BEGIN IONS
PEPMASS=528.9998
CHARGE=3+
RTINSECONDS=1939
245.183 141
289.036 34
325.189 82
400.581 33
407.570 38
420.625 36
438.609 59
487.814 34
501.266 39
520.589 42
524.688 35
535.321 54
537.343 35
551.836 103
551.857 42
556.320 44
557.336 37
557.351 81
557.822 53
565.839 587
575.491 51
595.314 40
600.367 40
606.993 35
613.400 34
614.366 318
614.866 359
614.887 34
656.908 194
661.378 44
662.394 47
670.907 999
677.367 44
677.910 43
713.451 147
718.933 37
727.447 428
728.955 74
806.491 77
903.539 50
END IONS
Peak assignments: 245.183 = y2, 325.189 = internal-PNL, 535.321 = internal-PNLPI, 565.839 = b10++, 614.366 = b11++, 614.866 = b11++ isotope, 662.394 = b12-NH3++, 670.907 = b12++, 718.933 = b13-NH3++, 727.447 = b13++, 806.491 = b7, 903.539 = b8
Potential peptides:
* VELKKAHPNLPILI, 0.90
Modified residues: none; Chemical formula: C75H129N19O18; Precursor mass error: +0.8 ppm; Matched intensity: 68%; Bond coverage: 6 of 13; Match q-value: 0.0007; Protein: NADH dehydrogenase [ubiquinone] 1 alpha subcomplex subunit 2 (Ndufa2, Q9CQ75); Protein positions: 42-55; Protein's organism: Mus musculus; Measured neutral mass: 1583.978 Da

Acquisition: Sample organism: Mus musculus. Undigested sample; no protease applied. MS used: timsTOF HT.